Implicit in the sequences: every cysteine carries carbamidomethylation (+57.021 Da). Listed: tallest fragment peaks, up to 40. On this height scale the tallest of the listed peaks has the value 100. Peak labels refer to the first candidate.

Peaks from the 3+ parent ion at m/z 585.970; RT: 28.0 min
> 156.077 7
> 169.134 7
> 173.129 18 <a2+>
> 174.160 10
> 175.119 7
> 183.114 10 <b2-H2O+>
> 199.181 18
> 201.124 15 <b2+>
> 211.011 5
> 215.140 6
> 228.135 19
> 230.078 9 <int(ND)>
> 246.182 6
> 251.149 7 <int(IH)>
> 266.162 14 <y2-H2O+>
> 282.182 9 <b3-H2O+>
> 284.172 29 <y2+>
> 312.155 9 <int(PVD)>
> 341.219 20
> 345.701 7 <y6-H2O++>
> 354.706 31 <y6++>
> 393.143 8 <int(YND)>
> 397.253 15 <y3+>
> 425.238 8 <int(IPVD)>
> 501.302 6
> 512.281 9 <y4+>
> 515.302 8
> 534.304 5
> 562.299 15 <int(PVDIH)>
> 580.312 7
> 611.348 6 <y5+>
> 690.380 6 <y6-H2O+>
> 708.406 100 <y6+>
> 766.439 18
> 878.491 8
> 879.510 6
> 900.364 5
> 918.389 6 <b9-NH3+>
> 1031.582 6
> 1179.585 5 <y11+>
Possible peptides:
- ISVYNDGEGIPVDIHK (good, 90%)
Mods: none | Formula: C78H122N20O26 | Theoretical neutral mass: 1754.8839 Da | Explained intensity: 66%

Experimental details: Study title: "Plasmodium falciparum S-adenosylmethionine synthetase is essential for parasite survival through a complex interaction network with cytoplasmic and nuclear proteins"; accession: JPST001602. Sample details: organism: Plasmodium falciparum; strain: NF54; extract: streptavidin pull-down of biotinylated proteins; method: nanoLC-MS/MS Orbitrap Exploris 480 DDA positive mode. The sample was digested using trypsin. MS2 fragmentation method: HCD.